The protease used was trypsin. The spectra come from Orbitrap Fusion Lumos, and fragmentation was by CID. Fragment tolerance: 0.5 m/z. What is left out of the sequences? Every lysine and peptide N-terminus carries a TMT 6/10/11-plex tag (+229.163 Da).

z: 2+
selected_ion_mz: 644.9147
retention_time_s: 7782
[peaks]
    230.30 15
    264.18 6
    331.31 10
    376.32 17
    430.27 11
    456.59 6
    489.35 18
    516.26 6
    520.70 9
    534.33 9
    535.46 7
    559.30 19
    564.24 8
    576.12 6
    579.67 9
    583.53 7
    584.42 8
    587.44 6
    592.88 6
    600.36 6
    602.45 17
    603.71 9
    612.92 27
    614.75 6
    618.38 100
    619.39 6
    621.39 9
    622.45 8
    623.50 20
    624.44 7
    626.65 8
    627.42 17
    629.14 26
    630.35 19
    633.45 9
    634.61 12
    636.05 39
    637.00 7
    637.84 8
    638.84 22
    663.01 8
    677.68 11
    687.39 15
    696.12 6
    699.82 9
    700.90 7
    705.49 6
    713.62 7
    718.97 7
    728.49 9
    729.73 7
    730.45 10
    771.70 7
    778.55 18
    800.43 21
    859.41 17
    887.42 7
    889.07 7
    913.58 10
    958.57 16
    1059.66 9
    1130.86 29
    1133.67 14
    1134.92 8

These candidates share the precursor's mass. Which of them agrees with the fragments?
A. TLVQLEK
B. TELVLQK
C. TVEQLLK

TVEQLLK (C).

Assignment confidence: 98%
Ion assignments:
| m/z | ion |
|---|---|
| 331.31 | b1 |
| 376.32 | y1 |
| 430.27 | b2 |
| 489.35 | y2 |
| 559.30 | b3 |
| 584.42 | y3-H2O |
| 602.45 | y3 |
| 636.05 | prec-H2O^2 |
| 687.39 | b4 |
| 730.45 | y4 |
| 800.43 | b5 |
| 859.41 | y5 |
| 913.58 | b6 |
| 958.57 | y6 |